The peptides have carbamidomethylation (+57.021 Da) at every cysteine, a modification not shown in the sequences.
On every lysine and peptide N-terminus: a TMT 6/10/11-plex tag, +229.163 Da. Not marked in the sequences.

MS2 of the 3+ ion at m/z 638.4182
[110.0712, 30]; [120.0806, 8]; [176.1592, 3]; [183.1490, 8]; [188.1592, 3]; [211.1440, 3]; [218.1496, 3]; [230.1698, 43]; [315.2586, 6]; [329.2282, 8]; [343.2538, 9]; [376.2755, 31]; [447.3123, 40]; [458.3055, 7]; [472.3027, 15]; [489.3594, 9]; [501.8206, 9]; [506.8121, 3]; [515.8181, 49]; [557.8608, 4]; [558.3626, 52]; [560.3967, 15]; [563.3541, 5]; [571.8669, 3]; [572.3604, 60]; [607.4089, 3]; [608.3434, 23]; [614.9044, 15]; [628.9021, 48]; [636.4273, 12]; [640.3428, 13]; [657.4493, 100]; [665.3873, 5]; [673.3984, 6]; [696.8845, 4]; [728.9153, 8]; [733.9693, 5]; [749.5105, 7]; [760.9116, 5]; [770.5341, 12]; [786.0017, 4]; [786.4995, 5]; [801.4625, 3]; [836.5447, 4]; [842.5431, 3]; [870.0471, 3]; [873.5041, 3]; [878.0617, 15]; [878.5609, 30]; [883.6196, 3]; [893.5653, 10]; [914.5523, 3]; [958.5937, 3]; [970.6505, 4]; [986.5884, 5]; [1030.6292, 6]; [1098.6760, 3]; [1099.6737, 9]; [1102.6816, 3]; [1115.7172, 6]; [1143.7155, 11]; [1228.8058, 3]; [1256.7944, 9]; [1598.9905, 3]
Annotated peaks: y1 = 376.28; y2 = 447.31; y3 = 560.40; y4 = 657.45; y4²⁺ = 329.23; y5 = 770.53; y6 = 883.62; y7 = 970.65; y10²⁺ = 786.00; b1 = 343.25; b4²⁺ = 472.30; b5 = 1030.63; b5²⁺ = 515.82; b6 = 1143.72; b6²⁺ = 572.36; b7 = 1256.79; b7²⁺ = 628.90; b9²⁺ = 733.97; b5-H2O²⁺ = 506.81; b6-H2O²⁺ = 563.35; a1 = 315.26; a6 = 1115.72; a7 = 1228.81; int. LP-CO = 183.15; int. LP = 211.14; cleaved tag = 230.17; y10²⁺ M+1 = 786.50
Candidate: INKESLLPIAK
Probability: 0.99
Could also be: none in contention
Molecular formula: C80[13C]12H160N17[15N]3O22; Error: -0.1 ppm; Matched intensity: 60%; Bond coverage: 8 of 10; Protein: UTP--glucose-1-phosphate uridylyltransferase (Ugp2, Q91ZJ5); Protein positions: 196-206; Organism: Mus musculus; Neutral mass: 1912.233 Da; Residues the ladder does not order: N2-E4

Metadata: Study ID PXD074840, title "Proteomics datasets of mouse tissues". The sample was taken from Mus musculus. Enzymatic digestion was performed using trypsin. Precursors were fragmented using HCD; instrument: Orbitrap Exploris 240.